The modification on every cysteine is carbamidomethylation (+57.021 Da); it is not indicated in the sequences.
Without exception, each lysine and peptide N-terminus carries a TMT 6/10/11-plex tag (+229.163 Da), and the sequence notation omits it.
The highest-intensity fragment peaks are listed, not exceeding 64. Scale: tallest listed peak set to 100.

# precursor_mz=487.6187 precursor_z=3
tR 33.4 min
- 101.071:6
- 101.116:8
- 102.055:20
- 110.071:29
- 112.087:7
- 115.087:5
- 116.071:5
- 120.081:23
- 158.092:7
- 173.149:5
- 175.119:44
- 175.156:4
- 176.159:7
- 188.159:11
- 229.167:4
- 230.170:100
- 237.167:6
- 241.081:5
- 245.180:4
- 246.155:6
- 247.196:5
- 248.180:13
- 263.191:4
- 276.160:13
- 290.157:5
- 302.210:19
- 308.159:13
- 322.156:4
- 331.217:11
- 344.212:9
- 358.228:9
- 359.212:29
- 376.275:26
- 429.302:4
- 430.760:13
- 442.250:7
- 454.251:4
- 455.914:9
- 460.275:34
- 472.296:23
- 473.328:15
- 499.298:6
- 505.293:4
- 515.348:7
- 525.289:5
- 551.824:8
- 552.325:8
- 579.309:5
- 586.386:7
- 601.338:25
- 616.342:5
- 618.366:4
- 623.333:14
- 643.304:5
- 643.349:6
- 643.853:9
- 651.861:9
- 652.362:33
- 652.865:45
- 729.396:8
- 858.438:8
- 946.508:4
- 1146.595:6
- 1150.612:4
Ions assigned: 101.071 imm. Q; 102.055 imm. E; 112.087 imm. R-NH3; 158.092 y1-NH3; 175.119 y1; 230.170 cleaved tag; 302.210 y3 2+; 331.217 a1; 359.212 b1; 430.760 y5 2+; 472.296 b2; 515.348 y2-NH3; 551.824 y7 2+; 552.325 y7 2+ M+1; 586.386 y3-NH3; 601.338 b3; 729.396 b4; 858.438 b5
Possible sequences:
- ELEQEAKR (firm)
Precursor error: -3.9 ppm
Share of listed intensity explained: 43%
Bonds covered: 6 of 7
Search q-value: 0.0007
Species: Mus musculus
Stretches of unproven order: A6-K7

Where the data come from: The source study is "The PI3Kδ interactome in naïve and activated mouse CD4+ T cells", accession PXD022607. Sampled organism(s): Mus musculus. The sample: material: CD4+ T cell blasts; extract: streptavidin affinity purification; mixed: p110δ-AviTag vs control pull-down, unstimulated vs TCR-stimulated. The protease used was trypsin. Tandem mass spectra were obtained on Q Exactive Plus by means of HCD fragmentation.